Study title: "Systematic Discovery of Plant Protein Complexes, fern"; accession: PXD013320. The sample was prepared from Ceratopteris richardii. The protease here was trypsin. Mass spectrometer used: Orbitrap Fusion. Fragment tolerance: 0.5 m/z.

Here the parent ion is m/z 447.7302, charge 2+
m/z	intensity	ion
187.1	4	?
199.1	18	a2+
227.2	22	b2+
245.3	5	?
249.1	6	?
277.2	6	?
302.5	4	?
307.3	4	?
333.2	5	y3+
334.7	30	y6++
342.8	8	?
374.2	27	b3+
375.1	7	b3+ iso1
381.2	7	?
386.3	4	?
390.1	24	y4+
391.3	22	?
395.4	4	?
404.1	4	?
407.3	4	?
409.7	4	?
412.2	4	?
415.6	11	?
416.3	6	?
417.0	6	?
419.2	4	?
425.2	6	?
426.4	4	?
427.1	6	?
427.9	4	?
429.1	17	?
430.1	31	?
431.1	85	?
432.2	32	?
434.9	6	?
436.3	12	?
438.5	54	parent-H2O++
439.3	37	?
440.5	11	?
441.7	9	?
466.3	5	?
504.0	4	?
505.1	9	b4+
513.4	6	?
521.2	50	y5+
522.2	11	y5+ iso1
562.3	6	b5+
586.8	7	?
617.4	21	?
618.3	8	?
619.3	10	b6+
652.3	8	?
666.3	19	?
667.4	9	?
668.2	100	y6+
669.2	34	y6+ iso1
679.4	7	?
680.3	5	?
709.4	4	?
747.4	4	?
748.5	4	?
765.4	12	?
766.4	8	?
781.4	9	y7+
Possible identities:
#1 ILM(ox)MGGTR (very strong, 99%)
Formula: C36H67N11O11S2 | Theoretical neutral mass: 893.4463 Da | Error: -0.5 ppm | Matched intensity: 45% | Source protein: NAD-dependent epimerase/dehydratase domain-containing protein (KP509_11G048000, A0A8T2TU57) | Residues: 76-83 | Taxon: Ceratopteris richardii | Precursor neutral mass: 893.446 Da | Order not fixed by the main ion series: T7-R8